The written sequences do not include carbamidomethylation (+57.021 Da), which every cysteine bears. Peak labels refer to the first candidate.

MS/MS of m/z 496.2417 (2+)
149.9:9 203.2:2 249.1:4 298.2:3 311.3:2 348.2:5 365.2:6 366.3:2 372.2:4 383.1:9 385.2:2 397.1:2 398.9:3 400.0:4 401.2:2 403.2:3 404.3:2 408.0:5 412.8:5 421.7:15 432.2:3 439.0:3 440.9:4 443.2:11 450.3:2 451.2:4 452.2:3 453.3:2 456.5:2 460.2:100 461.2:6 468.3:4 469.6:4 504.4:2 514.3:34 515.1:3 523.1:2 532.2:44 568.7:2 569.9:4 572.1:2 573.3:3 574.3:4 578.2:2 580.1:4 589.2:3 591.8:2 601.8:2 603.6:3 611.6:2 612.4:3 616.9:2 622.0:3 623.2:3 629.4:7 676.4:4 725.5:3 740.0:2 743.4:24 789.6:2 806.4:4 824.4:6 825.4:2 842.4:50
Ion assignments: y(1) +M (149.9), y(2) +V (249.1), y(4) +PN (460.2), y(5) +E (589.2), y(6) +S (676.4), b(4) (403.2), b(5) +E (532.2), b(6) +P (629.4), b(7) +N (743.4), b(8) +V (842.4), y(4)-NH3 (443.2), b(3)-H2O (298.2), b(4)-H2O (385.2), b(5)-H2O (514.3), b(8)-H2O (824.4), y(4) M+1 (461.2), b(5)-H2O M+1 (515.1)
Leading candidate: TTISEPNVM
Certainty: near certain, 99%
Modified residues: none; Theoretical neutral mass: 990.4692 Da; Intensity explained: 67%; Backbone bonds with an ion: 6 of 8; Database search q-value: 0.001; Source protein: Ribosome-associated molecular chaperone sks2 (sks2, Q10284); Protein positions: 554-562; Cleavage: one end was not made by the enzyme; Stretches of unproven order: T1-I3

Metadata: Organism: Schizosaccharomyces pombe OY26. Sample conditions: strain: oy26; material: whole cell lysate; extract: in-gel digest with GluC. Enzyme used for proteolysis: Glu-C. MS instrument: LTQ Orbitrap Elite | fragmentation: CID. Expect fragment mass errors of up to 0.5 m/z.